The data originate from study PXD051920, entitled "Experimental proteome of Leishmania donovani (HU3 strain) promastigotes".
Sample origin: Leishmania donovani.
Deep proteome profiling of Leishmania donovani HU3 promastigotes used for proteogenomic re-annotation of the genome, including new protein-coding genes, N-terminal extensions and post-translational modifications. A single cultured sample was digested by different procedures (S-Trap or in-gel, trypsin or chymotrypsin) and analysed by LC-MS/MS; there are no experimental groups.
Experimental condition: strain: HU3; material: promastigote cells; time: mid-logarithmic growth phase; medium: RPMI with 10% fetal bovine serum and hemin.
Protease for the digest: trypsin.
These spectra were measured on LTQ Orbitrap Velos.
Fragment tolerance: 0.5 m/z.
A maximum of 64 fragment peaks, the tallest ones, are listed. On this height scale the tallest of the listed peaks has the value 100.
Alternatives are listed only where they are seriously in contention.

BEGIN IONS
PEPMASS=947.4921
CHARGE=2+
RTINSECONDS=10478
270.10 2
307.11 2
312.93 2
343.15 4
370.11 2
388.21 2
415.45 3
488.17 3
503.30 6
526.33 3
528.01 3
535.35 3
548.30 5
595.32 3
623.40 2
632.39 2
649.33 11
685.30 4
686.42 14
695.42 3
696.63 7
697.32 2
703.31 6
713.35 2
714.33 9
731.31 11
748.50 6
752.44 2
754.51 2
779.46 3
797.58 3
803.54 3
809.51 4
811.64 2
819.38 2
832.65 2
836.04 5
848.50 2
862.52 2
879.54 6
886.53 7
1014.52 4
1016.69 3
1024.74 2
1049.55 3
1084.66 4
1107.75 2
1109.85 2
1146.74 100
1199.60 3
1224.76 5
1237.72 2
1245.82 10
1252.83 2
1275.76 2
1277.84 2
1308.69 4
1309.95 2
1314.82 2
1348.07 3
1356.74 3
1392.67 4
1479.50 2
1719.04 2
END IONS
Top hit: NC[Carbamidomethyl]LNFVPGLALFASQSR
Match confidence: confident, 99%
PTMs: carbamidomethylation on C2
Precursor mass error: +6.8 ppm
Explained intensity: 50%
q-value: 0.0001
Neutral mass: 1892.970 Da
Peak labels: b3 = 388.21 | y5 = 548.30 | y12^2 = 623.40 | b5-17 = 632.39 | b5 = 649.33 | y6 = 695.42 | b6-17 = 731.31 | b6 = 748.50 | y8-17 = 862.52 | y8 = 879.54 | y10 = 1049.55 | y11 = 1146.74 | b11 = 1199.60 | y12 = 1245.82